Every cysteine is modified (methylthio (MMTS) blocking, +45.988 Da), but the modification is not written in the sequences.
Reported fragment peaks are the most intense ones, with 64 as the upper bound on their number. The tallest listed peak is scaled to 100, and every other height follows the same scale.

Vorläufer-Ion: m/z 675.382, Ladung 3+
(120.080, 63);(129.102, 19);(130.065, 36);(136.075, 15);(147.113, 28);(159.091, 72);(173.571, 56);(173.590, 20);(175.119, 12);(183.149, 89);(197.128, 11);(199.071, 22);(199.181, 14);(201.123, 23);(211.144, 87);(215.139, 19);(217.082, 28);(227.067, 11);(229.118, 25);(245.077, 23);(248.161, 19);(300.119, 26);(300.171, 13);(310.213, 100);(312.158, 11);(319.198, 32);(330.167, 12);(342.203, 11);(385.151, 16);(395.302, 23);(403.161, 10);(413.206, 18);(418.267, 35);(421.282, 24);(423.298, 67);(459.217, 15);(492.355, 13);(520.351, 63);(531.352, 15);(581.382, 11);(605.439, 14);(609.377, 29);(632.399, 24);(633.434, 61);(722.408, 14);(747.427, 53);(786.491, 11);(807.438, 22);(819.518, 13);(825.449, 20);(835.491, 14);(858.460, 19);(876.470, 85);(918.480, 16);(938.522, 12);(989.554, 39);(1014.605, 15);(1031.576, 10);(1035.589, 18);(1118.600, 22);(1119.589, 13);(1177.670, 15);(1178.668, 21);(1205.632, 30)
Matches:
* PIPLVIWSEIEDTIVATK: 0.99
Modified residues: none | Formula: C95H154N20O28 | Bonds covered: 15 of 17 | Protein's organism: Mus musculus | Neutral mass: 2023.124 Da | Residues the ladder does not order: P1-I2, P3-L4
Peak annotations: 310.21: PLV internal; 183.15: a2; 211.14: b2; 876.47: y8; 159.09: Imm-W; 423.30: IPLV internal; 520.35: b5; 633.43: b6; 747.43: y7; 989.55: y9; 418.27: y4; 319.20: y3; 1205.63: y11; 609.38: PLVIW internal; 147.11: y1; 217.08: SE internal; 421.28: b4; 632.40: y6; 245.08: ED internal; 201.12: y4-NH3²⁺; 199.07: SE-H2O internal; 1118.60: y10; 129.10: y1-H2O; 248.16: y2; 858.46: y8-H2O; 215.14: TI internal; 1035.59: b9; 385.15: WSE-H2O internal; 531.35: y5; 605.44: a6; 819.52: b7; 300.17: IW internal; 492.36: a5; 330.17: SEI internal; 197.13: TI-H2O internal; 227.07: ED-H2O internal; 312.16: SEI-H2O internal; 403.16: WSE internal

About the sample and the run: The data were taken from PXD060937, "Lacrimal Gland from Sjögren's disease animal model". The specimen is from Mus musculus. Experimental condition: material: lacrimal gland; strain: BALB/c; health: healthy control; time: 38 weeks of age; extract: urea lysate, S-Trap tryptic digest. Peptides were generated by digestion with trypsin. The measurements used Orbitrap Fusion ETD as the mass spectrometer and HCD for fragmentation.